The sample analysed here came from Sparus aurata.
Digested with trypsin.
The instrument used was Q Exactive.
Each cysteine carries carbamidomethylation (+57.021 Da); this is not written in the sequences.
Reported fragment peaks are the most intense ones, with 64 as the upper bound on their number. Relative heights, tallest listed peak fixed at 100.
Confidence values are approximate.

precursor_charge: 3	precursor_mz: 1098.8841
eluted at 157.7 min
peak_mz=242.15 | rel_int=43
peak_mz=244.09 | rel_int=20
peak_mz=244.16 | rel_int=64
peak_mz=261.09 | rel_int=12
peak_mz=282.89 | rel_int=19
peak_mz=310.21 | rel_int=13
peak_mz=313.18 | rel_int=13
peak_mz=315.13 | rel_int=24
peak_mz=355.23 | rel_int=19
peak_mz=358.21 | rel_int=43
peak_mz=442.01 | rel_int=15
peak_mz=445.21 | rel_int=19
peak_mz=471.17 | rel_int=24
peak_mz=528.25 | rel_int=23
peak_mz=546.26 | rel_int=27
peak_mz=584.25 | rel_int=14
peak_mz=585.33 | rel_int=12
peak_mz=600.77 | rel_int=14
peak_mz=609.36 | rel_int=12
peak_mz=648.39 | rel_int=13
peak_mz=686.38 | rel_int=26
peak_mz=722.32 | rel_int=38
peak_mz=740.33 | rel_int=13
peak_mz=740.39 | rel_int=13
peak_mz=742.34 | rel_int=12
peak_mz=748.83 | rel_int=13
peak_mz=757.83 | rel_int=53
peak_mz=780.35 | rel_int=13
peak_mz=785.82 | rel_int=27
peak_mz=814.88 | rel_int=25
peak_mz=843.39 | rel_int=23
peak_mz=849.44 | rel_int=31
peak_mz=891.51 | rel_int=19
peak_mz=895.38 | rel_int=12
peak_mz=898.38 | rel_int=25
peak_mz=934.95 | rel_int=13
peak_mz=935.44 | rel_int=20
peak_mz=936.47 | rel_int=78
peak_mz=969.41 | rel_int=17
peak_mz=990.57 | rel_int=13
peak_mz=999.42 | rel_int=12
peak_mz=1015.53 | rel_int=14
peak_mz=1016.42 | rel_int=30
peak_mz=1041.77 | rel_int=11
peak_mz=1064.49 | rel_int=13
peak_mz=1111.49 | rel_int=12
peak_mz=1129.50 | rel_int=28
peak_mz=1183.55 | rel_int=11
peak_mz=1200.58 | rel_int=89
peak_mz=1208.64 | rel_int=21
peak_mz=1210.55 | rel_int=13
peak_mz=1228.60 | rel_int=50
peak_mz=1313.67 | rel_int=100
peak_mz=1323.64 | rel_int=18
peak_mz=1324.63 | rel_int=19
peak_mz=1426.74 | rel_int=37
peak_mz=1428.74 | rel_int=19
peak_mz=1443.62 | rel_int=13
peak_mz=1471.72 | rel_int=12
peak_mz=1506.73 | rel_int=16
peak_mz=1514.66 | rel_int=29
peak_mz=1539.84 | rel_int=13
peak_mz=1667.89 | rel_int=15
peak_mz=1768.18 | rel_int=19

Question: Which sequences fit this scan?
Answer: IAMETPDEEIANEAIQLIITYSYTNLNPK (firm, 99%)

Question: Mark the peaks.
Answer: {"y2": 244.16, "y3": 358.21, "y5": 585.33, "y6": 686.38, "y7": 849.44, "y8": 936.47, "y10": 1200.58, "y11": 1313.67, "y12": 1426.74, "y13": 1539.84, "y14": 1667.89, "b4": 445.21, "b5": 546.26, "b9": 1016.42, "b10": 1129.50, "b13": 1443.62, "b14": 1514.66, "y10-NH3": 1183.55, "b5-H2O": 528.25, "b7-H2O": 740.33, "b10-H2O": 1111.49, "int IQ": 242.15, "int NE": 244.09, "int ME": 261.09, "int AIQ": 313.18, "int ANE": 315.13, "int IQL": 355.23, "int PDEE": 471.17, "int PDEEI": 584.25}

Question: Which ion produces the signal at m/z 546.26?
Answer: m/z 546.26 = b5; the first 5 residues (IAMET), charge 1+.

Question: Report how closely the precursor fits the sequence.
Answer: The deviation from the calculated m/z of 1098.8865 is -2.2 ppm.

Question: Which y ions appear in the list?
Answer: y2, y3, y5, y6, y7, y8, y10, y11, y12, y13 and y14.

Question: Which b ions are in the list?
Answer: b4, b5, b9, b10, b13 and b14.